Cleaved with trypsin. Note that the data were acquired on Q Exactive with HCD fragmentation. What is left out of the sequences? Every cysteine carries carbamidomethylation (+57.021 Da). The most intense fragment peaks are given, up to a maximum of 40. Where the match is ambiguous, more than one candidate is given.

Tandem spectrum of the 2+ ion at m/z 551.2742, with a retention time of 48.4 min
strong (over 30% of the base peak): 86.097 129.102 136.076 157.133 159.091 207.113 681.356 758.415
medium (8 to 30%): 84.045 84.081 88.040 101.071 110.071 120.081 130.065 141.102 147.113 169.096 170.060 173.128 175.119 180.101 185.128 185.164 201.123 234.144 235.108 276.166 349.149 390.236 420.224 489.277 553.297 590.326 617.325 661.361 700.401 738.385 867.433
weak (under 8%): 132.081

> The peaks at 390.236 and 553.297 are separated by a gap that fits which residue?
The interval measures 163.061 and matches tyrosine (Y), residue mass 163.063.

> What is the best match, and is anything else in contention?
AYWGAYGVSK (confidence 99%)

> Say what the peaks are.
84.081 [imm K-NH3]; 129.102 [y1-H2O]; 136.076 [imm Y]; 147.113 [y1]; 159.091 [imm W]; 207.113 [a2]; 234.144 [y2]; 235.108 [b2]; 349.149 [internal-GAYG]; 390.236 [y4]; 553.297 [y5]; 681.356 [y7]; 867.433 [y8]

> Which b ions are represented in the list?
b2.

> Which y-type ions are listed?
y1, y2, y4, y5, y7 and y8.

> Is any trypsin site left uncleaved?
Zero missed sites.

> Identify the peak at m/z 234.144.
Identity of m/z 234.144: y2 - the last 2 residues (SK), charge 1+.